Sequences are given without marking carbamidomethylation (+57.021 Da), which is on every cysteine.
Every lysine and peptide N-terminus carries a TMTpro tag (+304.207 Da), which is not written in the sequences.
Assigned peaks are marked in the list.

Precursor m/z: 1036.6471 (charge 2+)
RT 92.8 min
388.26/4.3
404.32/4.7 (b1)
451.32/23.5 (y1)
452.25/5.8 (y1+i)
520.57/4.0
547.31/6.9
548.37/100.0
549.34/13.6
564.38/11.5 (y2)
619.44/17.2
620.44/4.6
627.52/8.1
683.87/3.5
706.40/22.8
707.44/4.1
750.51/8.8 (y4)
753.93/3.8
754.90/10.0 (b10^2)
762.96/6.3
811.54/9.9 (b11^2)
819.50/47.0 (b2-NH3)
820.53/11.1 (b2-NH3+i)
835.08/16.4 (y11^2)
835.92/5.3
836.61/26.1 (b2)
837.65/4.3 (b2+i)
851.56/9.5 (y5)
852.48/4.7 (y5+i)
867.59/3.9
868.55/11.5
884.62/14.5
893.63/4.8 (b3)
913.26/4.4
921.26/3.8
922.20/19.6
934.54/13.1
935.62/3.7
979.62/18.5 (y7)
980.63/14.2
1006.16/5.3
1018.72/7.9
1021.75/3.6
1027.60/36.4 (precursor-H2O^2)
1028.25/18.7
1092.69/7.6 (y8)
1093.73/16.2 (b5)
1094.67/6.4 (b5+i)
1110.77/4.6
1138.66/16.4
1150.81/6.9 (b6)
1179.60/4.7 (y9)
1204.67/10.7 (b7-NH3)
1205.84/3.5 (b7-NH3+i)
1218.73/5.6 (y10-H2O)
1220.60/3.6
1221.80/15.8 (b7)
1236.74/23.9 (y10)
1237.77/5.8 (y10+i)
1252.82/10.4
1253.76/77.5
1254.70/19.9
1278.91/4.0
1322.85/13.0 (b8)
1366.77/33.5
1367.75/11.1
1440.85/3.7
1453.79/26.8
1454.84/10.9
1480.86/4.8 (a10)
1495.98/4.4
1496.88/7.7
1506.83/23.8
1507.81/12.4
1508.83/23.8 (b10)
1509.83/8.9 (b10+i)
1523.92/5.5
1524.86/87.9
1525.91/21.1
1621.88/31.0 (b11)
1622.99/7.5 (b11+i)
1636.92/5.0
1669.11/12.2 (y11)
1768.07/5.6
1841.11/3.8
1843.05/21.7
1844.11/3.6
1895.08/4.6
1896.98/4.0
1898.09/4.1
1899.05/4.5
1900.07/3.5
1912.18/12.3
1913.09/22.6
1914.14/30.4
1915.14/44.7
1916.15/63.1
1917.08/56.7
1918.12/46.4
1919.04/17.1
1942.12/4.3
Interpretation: VKGSLGATGEIK
Match confidence: 0.99
Modifications: only the fixed ones
Molecular formula: C74[13C]21H165N17[15N]6O26
Precursor error: -1.3 ppm
Bonds covered: 10 of 11
Source protein: Neuroblast differentiation-associated protein AHNAK (AHNAK, Q09666)
Location: 5461-5472
Organism: Homo sapiens
Observed mass: 2071.280 Da
Residues whose order the peaks leave open: G9-E10

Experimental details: The sample was taken from Homo sapiens. The enzyme used for digestion was trypsin. Peptides were fragmented with CID and the spectra were recorded on Orbitrap Fusion. The fragment scans are low resolution (about ±0.5 m/z).